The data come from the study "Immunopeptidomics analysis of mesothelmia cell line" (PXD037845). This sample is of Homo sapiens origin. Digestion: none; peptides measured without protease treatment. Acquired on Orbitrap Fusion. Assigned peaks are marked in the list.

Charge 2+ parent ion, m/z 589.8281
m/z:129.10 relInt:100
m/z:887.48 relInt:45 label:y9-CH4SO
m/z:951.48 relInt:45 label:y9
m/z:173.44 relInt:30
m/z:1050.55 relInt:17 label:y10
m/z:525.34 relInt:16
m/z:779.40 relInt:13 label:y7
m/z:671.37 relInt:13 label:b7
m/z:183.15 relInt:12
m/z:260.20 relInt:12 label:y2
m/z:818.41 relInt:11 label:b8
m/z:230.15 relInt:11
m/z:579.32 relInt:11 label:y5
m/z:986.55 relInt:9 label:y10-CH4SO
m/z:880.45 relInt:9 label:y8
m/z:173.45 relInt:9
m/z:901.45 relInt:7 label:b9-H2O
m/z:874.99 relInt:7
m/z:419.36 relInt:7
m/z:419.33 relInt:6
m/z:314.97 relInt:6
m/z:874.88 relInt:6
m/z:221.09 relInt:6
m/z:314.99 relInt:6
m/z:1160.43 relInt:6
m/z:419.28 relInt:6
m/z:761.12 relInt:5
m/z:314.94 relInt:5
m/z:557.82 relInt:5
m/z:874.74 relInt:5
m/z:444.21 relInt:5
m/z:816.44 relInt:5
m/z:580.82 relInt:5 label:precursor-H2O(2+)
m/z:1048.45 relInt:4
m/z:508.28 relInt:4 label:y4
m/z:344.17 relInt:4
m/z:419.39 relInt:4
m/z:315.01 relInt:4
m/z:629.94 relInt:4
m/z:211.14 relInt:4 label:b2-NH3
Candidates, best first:
#1 KVATAEAM[+15.9949]TKL, 0.99
Modified residues: oxidation on M8
Error: +3.4 ppm
Bond coverage: 8 of 10
From protein: BLOC-2 complex member HPS5 (HPS5, Q9UPZ3)
Location: 614-624
Neutral mass: 1177.642 Da
Stretches of unproven order: A5-E6, K10-L11